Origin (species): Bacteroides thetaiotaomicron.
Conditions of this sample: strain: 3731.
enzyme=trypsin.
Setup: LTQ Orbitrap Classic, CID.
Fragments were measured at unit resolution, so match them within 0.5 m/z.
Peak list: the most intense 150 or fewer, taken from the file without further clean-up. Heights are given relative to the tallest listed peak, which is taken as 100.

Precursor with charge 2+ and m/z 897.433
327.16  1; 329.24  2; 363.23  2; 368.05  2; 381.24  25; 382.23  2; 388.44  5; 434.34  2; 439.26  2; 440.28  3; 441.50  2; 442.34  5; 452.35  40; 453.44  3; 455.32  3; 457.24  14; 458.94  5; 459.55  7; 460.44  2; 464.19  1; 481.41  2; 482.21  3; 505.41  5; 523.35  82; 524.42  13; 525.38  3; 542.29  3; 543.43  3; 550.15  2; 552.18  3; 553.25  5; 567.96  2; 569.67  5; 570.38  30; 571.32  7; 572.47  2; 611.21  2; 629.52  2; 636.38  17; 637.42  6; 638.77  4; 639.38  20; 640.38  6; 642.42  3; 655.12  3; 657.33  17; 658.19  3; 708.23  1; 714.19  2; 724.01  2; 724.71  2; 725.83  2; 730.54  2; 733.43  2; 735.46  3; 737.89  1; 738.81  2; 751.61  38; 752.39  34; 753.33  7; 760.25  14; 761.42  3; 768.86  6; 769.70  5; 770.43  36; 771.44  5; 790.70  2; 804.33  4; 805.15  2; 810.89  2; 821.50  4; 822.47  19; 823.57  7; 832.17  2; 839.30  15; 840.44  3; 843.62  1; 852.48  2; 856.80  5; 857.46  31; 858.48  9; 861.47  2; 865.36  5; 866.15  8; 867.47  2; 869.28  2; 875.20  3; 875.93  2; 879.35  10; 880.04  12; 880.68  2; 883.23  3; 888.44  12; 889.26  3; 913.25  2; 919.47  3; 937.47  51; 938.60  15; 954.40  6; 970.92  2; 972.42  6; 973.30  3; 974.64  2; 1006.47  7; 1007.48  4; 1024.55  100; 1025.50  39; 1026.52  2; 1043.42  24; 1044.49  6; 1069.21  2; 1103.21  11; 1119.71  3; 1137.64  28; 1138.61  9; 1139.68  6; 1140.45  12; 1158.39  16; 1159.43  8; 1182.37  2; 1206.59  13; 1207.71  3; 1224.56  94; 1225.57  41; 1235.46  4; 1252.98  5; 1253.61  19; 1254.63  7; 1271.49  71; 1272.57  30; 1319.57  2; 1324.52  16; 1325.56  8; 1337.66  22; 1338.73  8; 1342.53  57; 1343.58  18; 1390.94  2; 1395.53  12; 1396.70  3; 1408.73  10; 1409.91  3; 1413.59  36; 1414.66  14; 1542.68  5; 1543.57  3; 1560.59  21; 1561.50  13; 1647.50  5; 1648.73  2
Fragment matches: y3 (381.24), y3 isotope (382.23), y4-H2O (434.34), b5-NH3 (440.28), y4 (452.35), y4 isotope (453.44), b5 (457.24), y5 (523.35), y5 isotope (524.42), a6 (542.29), b6-H2O (552.18), b6-NH3 (553.25), b6 (570.38), b6 isotope (571.32), y6 (636.38), y6 isotope (637.42), b7-H2O (639.38), b7 (657.33), b7 isotope (658.19), y7 (751.61), b8 (770.43), b8 isotope (771.44), y8 (822.47), y8 isotope (823.57), b9 (857.46), b9 isotope (858.48), precursor-H2O++ (888.44), y9-H2O (919.47), y9 (937.47), y9 isotope (938.60), b10-H2O (954.40), b10 (972.42), b10 isotope (973.30), y10-H2O (1006.47), y10 (1024.55), y10 isotope (1025.50), b11 (1043.42), b11 isotope (1044.49), y11-H2O (1119.71), y11 (1137.64), y11 isotope (1138.61), b12-H2O (1140.45), b12 (1158.39), b12 isotope (1159.43), y12-H2O (1206.59), y12 (1224.56), y12 isotope (1225.57), b13-H2O (1253.61), b13 (1271.49), b13 isotope (1272.57), y13 (1337.66), y13 isotope (1338.73), b14 (1342.53), b14 isotope (1343.58), y14 (1408.73), y14 isotope (1409.91), b15 (1413.59), b15 isotope (1414.66), b16-H2O (1542.68), b16-H2O isotope (1543.57), b16 (1560.59), b16 isotope (1561.50)
Peptide: DAAQAISLSDADIAAM(+15.99)SK, probability 50% / DAAQALSLSDADIAAM(+15.99)SK, probability 50%
Precursor neutral mass: 1792.851 Da